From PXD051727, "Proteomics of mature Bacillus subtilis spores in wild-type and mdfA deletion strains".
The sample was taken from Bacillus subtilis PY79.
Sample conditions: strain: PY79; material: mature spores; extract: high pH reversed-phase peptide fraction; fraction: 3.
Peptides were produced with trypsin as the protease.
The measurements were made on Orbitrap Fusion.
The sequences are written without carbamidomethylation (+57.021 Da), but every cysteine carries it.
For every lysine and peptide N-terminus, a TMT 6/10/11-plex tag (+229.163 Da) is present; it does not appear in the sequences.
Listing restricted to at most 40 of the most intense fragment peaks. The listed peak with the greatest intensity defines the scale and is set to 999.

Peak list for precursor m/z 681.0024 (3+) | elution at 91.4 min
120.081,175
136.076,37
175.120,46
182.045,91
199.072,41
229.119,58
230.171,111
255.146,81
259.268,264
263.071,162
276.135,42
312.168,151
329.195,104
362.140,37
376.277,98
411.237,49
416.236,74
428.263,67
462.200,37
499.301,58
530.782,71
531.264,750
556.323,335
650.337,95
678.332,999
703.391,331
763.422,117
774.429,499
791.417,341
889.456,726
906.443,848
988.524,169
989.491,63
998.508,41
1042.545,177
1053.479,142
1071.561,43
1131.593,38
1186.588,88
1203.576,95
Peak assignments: [(175.12, "y1 +R"), (329.20, "y3 +GP"), (428.26, "y4 +V"), (499.30, "y5 +A"), (556.32, "y6 +G"), (703.39, "y7 +F"), (774.43, "y8 +A"), (889.46, "y9 +D"), (988.52, "y10 +V"), (416.24, "b2 +AD"), (531.26, "b3 +D"), (678.33, "b4 +F"), (791.42, "b5 +I"), (906.44, "b6 +D"), (1053.48, "b7 +M[+15.9949]"), (255.15, "y2-NH3"), (312.17, "y3-NH3"), (411.24, "y4-NH3"), (1071.56, "y11-CH4SO"), (1186.59, "y12-CH4SO"), (1203.58, "b9-CH4SO"), (650.34, "a4"), (763.42, "a5"), (229.12, "ID internal"), (263.07, "DM[+15.9949] internal"), (276.14, "AFG internal"), (362.14, "DM[+15.9949]V internal"), (120.08, "imm F"), (230.17, "tag ion")]
Candidate: ADDFIDM[+15.9949]VDAFGAVGPR (0.99)
PTMs: oxidation on M7 | Elemental formula: C87[13C]4H138N21[15N]O29S | Calculated mass: 2039.9825 Da | Precursor error: +1.4 ppm | Share of listed intensity explained: 88% | Bonds covered: 14 of 16 | From protein: Fatty-acid peroxygenase (cypC, O31440) | Location: 163-179 | Protein's organism: Bacillus subtilis | Stretches of unproven order: A1-D2, G15-P16